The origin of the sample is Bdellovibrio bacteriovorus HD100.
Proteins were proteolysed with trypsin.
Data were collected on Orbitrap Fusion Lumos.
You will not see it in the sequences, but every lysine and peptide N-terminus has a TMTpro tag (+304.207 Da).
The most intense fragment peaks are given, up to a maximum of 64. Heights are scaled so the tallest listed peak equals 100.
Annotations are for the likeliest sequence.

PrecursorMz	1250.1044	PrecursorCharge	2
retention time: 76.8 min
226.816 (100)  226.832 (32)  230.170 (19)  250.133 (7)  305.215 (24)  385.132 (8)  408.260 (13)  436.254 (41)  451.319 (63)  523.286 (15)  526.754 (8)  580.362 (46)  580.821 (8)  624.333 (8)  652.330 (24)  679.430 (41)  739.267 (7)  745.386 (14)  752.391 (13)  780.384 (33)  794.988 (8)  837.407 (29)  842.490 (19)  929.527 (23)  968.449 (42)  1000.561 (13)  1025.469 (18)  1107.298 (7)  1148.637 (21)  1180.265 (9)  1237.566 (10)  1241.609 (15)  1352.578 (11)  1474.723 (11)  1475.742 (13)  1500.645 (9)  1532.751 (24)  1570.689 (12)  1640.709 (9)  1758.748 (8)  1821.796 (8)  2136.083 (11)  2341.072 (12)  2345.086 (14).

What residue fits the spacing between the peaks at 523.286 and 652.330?
Subtraction gives 129.044, which matches the residue mass of glutamate (E) (129.043).

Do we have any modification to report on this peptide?
No modification to report.

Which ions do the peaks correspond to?
y1	451.32
y2	580.36
y3	679.43
y4	842.49
y5	929.53
y6	1000.56
y10	1474.72
b1	436.25
b2	523.29
b3	652.33
b4	780.38
b5	837.41
b6	968.45
b7	1025.47
b10	1352.58
b12	1570.69
a1	408.26
a3	624.33
a4	752.39
internal-GPDD	385.13
cleaved tag	305.22

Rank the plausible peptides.
MSEQGMGPDDFASYVEK
Assignment confidence: secure
Alternative assignments: none

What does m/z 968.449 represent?
The peak at m/z 968.449 belongs to b6, i.e. the first 6 residues (MSEQGM), charge 1+.

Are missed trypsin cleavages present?
None.

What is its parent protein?
Trigger factor (tig, Q6MH01), residues 323 to 339.

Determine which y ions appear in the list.
y1, y2, y3, y4, y5, y6 and y10.